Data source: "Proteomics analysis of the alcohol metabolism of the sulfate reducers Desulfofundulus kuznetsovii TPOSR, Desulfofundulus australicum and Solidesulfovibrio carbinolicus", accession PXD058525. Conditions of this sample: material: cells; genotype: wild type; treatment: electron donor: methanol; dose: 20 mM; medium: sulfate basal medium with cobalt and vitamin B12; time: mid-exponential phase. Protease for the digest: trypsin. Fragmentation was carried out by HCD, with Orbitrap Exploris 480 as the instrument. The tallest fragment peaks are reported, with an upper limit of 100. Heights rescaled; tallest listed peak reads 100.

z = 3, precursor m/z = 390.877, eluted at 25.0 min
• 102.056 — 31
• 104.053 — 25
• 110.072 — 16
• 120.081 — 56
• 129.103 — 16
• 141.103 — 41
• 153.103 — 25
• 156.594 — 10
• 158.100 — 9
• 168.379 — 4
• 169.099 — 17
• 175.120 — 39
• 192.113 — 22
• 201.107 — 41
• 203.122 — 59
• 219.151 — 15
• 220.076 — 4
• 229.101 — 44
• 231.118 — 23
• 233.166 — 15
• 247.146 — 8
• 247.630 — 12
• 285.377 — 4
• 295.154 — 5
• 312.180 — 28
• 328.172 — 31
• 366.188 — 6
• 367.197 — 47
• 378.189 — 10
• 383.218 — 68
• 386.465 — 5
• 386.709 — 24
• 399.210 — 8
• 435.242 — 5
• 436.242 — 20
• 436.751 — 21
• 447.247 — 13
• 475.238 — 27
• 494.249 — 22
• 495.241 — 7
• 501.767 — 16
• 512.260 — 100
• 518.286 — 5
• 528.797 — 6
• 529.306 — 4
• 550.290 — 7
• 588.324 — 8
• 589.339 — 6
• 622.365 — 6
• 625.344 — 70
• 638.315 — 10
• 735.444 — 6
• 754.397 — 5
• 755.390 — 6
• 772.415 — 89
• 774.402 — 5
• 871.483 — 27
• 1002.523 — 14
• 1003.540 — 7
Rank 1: APMVFLEAHR
Confidence: 0.99
Next best: nothing close
Chemical formula: C53H83N15O13S
Monoisotopic mass: 1169.6015 Da
Bond coverage: 9 of 9
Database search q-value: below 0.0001
Fragment ions: 102.056 -> E immonium | 104.053 -> M immonium | 110.072 -> H immonium | 120.081 -> F immonium | 141.103 -> a2 | 156.594 -> y2²⁺ | 169.099 -> b2 | 175.120 -> y1 | 192.113 -> y3²⁺ | 201.107 -> int(PM-CO) | 203.122 -> int(MV-CO) | 219.151 -> int(VF-CO) | 229.101 -> int(PM) | 231.118 -> int(MV) | 247.146 -> int(VF) | 247.630 -> y4-H2O²⁺ | 295.154 -> y2-NH3 | 312.180 -> y2 | 328.172 -> int(PMV) | 366.188 -> y3-NH3 | 367.197 -> y9³⁺ | 378.189 -> int(MVF) | 383.218 -> y3 | 386.709 -> y6²⁺ | 399.210 -> b4 | 436.242 -> y7²⁺ | 475.238 -> int(PMVF) | 494.249 -> y4-H2O | 495.241 -> y4-NH3 | 501.767 -> y8²⁺ | 512.260 -> y4 | 550.290 -> y9²⁺ | 588.324 -> int(PMVFL) | 625.344 -> y5 | 754.397 -> y6-H2O | 755.390 -> y6-NH3 | 772.415 -> y6 | 871.483 -> y7 | 1002.523 -> y8